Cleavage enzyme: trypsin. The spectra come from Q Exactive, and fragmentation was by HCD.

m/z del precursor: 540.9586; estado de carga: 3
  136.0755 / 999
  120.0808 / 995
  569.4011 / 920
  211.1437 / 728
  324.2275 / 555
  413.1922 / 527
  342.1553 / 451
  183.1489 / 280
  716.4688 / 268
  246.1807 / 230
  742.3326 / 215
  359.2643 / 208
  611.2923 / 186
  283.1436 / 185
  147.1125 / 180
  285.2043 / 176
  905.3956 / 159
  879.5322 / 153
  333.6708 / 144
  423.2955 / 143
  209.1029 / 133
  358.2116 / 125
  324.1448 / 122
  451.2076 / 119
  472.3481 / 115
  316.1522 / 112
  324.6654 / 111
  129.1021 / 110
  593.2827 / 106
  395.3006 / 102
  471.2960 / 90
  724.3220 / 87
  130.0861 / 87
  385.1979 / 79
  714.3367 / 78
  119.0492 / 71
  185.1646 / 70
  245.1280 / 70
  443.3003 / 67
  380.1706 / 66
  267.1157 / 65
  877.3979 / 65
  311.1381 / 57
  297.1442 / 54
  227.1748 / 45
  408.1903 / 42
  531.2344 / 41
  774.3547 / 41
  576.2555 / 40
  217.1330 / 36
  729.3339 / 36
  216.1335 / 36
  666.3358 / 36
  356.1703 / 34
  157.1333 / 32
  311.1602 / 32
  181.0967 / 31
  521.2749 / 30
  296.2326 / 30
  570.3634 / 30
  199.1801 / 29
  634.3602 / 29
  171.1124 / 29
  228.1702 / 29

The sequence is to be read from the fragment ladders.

Taking the precursor at m/z 540.9586 with its charge of 3+, we get a neutral mass of 1619.854 Da.

From the C-terminus, the y series, with water plus one proton (19.018) as its origin:
y1 147.1125: +128.0947 = K
y2 246.1807: +99.0682 = V
y3 359.2643: +113.0836 = L/I
y4 472.3481: +113.0838 = L/I
y5 569.4011: +97.0530 = P
y6 716.4688: +147.0677 = F
y7 879.5322: +163.0634 = Y
Last y ion to whole peptide (MH+): 741.33 = a gap, not read here

b ladder, starting at 1.007 for a proton, read from the N-terminus:
b? 342.1553: +341.1480 = a gap, not read here
b? 413.1922: +71.0369 = A
b? 611.2923: +198.1001 = possibly P + T
b? 742.3326: +131.0403 = M
b? 905.3956: +163.0630 = Y

Together the steps give [gap 341.1480]A[gap 198.1001]MYFPLLVK, with each open stretch written as its mass. L is written for L/I.

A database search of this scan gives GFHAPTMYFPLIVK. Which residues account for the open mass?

- GFH: calculated 341.149, observed 341.1480
- PT: calculated 198.100, observed 198.1001
Calculated mass 1619.853 Da; observed 1619.854 Da.

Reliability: 99%
Identified fragments: y1 (147.1125) | y2 (246.1807) | y3 (359.2643) | y4 (472.3481) | y5 (569.4011) | y5²⁺ (285.2043) | y6 (716.4688) | y7 (879.5322) | b3 (342.1553) | b4 (413.1922) | b6 (611.2923) | b7 (742.3326) | b8 (905.3956) | y1-H2O (129.1021) | y1-NH3 (130.0861) | y2-H2O (228.1702) | b3-H2O (324.1448) | b6-H2O (593.2827) | b6-H2O²⁺ (297.1442) | b7-H2O (724.3220) | a4 (385.1979) | a7 (714.3367) | a8 (877.3979) | int(PL-CO) (183.1489) | int(LI-CO) (199.1801) | int(HA) (209.1029) | int(PL) (211.1437) | int(FP-CO) (217.1330) | int(LI) (227.1748) | int(FP) (245.1280) | int(YF-CO) (283.1436) | int(YF) (311.1381) | int(PLI) (324.2275) | int(FHA) (356.1703) | int(FPL) (358.2116) | int(YFP) (408.1903) | int(PLIV) (423.2955) | int(FPLI) (471.2960) | int(YFPL) (521.2749) | immonium F (120.0808) | immonium Y (136.0755)